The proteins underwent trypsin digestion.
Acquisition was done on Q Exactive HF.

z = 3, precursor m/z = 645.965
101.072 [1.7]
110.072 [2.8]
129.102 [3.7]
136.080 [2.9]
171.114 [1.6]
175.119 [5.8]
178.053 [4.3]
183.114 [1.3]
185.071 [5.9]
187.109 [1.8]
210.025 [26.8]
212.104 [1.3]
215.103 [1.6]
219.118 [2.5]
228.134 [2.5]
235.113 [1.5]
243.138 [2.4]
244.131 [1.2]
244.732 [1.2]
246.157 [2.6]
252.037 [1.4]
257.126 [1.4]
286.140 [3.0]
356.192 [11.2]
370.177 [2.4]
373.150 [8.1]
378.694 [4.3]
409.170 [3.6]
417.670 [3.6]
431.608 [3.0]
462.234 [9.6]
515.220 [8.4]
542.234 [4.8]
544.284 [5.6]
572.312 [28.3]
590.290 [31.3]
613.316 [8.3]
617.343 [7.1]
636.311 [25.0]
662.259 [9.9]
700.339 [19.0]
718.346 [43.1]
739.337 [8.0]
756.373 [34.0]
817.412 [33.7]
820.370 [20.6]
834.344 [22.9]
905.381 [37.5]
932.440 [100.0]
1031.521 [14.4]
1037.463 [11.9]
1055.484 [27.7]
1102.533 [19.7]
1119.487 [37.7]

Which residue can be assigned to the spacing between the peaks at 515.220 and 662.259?
The gap equals 147.039 and corresponds to methionine (M) with oxidation, which has a residue mass of 147.035.

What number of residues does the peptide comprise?
Residue count: 17.

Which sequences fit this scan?
* QRDDM(+15.99)TAAVDVQQSEAR - 99%

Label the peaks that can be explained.
101.072 a1; 171.114 int. AV; 175.119 y1; 187.109 int. VD-28; 215.103 int. VD; 228.134 int. VQ; 244.131 int. TAA; 246.157 y2; 257.126 int. QQ; 286.140 int. AVD; 356.192 int. VQQ; 373.150 b6-18(2+); 417.670 b7(2+); 462.234 y4; 515.220 b4; 590.290 y5; 662.259 b5; 700.339 y6-18; 718.346 y6; 817.412 y7; 834.344 b7; 905.381 b8; 932.440 y8; 1031.521 y9; 1055.484 b10-64; 1102.533 y10; 1119.487 b10

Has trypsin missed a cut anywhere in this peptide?
The count is 1, after R2.